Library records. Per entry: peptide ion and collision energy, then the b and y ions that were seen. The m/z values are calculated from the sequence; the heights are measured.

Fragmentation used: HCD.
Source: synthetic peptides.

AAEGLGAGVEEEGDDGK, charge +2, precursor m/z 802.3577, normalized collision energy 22
143.081 9 b2
147.113 2 y1
204.134 6 y2
272.124 5 b3
319.161 5 y3
329.146 15 b4
434.188 2 y4
442.230 28 b5
491.210 8 y5
499.251 10 b6
570.288 19 b7
581.747 2 y12 2+
620.252 7 y6
627.310 6 b8
638.289 7 y13 2+
666.799 14 y14 2+
726.378 10 b9
731.321 31 y15 2+
749.295 10 y7
766.839 5 y16 2+
855.421 4 b10
878.337 29 y8
977.406 10 y9
984.463 3 b11
1034.427 64 y10
1105.464 22 y11
1113.506 5 b12
1162.486 100 y12
1275.570 9 y13
1285.554 2 b14
1332.591 14 y14
1400.581 2 b15

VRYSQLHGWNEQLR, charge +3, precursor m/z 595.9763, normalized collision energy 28
175.119 15 y1
256.177 2 b2
288.203 2 y2
317.669 3 b5 2+
374.211 1 b6 2+
416.262 8 y3
442.741 56 b7 2+
451.728 1 y7 2+
471.251 38 b8 2+
506.272 2 b4
520.257 44 y8 2+
545.304 9 y4
564.291 12 b9 2+
576.799 5 y9 2+
621.312 10 b10 2+
634.331 24 b5
659.347 30 y5
684.344 3 y11 2+
685.834 9 b11 2+
747.415 73 b6
749.863 10 b12 2+
765.876 16 y12 2+
806.405 6 b13 2+
845.426 26 y6
884.474 6 b7
902.448 100 y7
941.495 3 b8
1039.507 10 y8
1152.591 1 y9

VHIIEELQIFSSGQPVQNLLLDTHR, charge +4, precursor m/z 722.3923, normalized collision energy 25
175.119 4 y1
207.116 2 y3 2+
237.135 5 b2
350.219 4 b3
413.226 4 y3
417.740 12 b7 2+
463.303 5 b4
481.769 34 b8 2+
528.253 6 y4
538.311 21 b9 2+
555.629 2 y15 3+
592.345 4 b5
604.651 8 y16 3+
611.845 7 b10 2+
641.337 10 y5
642.346 8 y17 3+
653.367 46 y11 2+
655.361 6 b11 2+
717.397 9 y12 2+
721.388 31 b6
722.727 100 y19 3+
745.907 33 y13 2+
754.421 5 y6
789.423 35 y14 2+
832.939 81 y15 2+
834.472 26 b7
846.450 3 y22 3+
906.474 86 y16 2+
962.531 61 b8
963.016 31 y17 2+
1027.045 5 y18 2+
1075.615 25 b9
1305.727 6 y11

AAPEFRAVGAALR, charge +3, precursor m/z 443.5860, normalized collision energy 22
143.081 11 b2
175.119 1 y1
215.642 1 y4 2+
240.134 1 b3
244.153 1 y5 2+
288.203 1 y2
359.240 1 y3
369.177 1 b4
407.256 1 y8 2+
421.730 1 b8 2+
430.277 1 y4
450.240 1 b9 2+
480.791 13 y9 2+
487.299 4 y5
545.312 11 y10 2+
593.838 100 y11 2+
629.357 2 y12 2+
657.404 1 y7
743.383 1 b7
899.473 1 b9

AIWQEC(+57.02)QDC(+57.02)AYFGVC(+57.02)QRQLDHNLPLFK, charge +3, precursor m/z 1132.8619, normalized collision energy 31
147.113 18 y1
185.128 18 b2
294.181 28 y2
371.208 17 b3
499.266 14 b4
504.318 100 y4
617.402 10 y5
628.309 15 b5
834.936 18 y13 2+
868.504 38 y7
912.981 20 y15 2+
986.515 25 y16 2+
1068.046 11 y17 2+
1183.580 25 y19 2+
1241.094 17 y20 2+

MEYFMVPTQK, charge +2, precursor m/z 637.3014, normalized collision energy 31
147.113 7 y1
261.090 59 b2
275.171 7 y2
376.219 6 y3
424.154 16 b3
473.272 100 y4
571.222 6 b4
572.340 22 y5
703.381 22 y6
850.449 24 y7
1013.512 24 y8
1142.555 4 y9